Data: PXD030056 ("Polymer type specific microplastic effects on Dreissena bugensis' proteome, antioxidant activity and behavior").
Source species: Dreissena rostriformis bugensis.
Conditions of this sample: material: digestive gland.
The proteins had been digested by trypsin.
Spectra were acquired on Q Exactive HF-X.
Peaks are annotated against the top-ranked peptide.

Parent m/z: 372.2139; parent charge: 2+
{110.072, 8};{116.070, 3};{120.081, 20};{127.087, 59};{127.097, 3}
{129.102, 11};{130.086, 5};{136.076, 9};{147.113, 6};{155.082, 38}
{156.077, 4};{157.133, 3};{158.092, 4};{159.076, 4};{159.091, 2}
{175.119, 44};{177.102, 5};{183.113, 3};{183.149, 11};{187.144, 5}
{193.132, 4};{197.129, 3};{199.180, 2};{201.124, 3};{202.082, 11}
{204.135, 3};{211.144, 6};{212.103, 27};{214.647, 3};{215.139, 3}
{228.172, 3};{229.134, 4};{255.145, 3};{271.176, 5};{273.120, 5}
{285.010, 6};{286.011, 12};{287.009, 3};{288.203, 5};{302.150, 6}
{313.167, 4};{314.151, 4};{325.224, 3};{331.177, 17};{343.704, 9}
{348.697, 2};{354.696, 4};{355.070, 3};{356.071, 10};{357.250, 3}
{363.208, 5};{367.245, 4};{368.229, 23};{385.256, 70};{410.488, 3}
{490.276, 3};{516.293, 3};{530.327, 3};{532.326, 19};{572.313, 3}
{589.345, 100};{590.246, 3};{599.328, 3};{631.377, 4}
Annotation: 175.119 is y1, 288.203 is y2, 385.256 is y3, 532.326 is y4, 589.345 is y5, 343.704 is y6++, 155.082 is b2, 212.103 is b3, 158.092 is y1-NH3, 271.176 is y2-NH3, 367.245 is y3-H2O, 368.229 is y3-NH3, 127.087 is a2, 363.208 is prec-H2O++, 183.149 is internal PI-CO, 211.144 is internal PI, 302.150 is internal PGF, 120.081 is imm F
Putative peptide: GPGFPIR
Assignment confidence: 99%
Mods: none
Molecular formula: C35H54N10O8
Share of listed intensity explained: 68%
Bond coverage: 6 of 6
Termini: one end was not made by the enzyme